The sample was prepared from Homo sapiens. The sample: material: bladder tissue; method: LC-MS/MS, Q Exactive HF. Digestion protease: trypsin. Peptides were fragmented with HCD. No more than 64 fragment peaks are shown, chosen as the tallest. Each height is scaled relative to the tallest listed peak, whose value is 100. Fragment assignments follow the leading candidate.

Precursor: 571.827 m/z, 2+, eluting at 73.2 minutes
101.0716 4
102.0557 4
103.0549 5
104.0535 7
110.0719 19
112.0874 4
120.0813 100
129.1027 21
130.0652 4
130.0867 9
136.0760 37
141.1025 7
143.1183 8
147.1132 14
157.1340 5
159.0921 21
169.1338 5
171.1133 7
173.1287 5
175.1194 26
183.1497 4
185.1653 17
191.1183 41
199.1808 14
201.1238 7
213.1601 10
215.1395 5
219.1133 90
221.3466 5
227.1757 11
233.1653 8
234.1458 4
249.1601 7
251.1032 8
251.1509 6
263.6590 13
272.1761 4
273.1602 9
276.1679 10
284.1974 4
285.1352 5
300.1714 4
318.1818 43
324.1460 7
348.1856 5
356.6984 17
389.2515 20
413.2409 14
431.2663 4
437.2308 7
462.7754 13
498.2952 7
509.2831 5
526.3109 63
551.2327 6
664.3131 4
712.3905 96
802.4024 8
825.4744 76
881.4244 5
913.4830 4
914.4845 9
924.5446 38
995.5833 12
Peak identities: imm(H) at 110.0719, imm(R-NH3) at 112.0874, imm(F) at 120.0813, internal AV-CO at 143.1183, imm(W) at 159.0921, internal AV at 171.1133, y1 at 175.1194, internal VL-CO at 185.1653, a2 at 191.1183, internal VL at 213.1601, internal LT at 215.1395, b2 at 219.1133, internal HL at 251.1509, y4²⁺ at 263.6590, y2 at 276.1679, internal AVL at 284.1974, b3-H2O at 300.1714, b3 at 318.1818, internal WH at 324.1460, y5-NH3²⁺ at 348.1856, y5²⁺ at 356.6984, y3 at 389.2515, y6²⁺ at 413.2409, b4 at 431.2663, internal LWH at 437.2308, y7²⁺ at 462.7754, y8²⁺ at 498.2952, y4-NH3 at 509.2831, y4 at 526.3109, y5 at 712.3905, y6 at 825.4744, y7 at 924.5446, y8 at 995.5833
Best candidate: FAVLWHLTR
P(correct): 99%
Source protein: Protein DOP1A (DOP1A, Q5JWR5)
Protein positions: 933-941
Observed mass: 1141.639 Da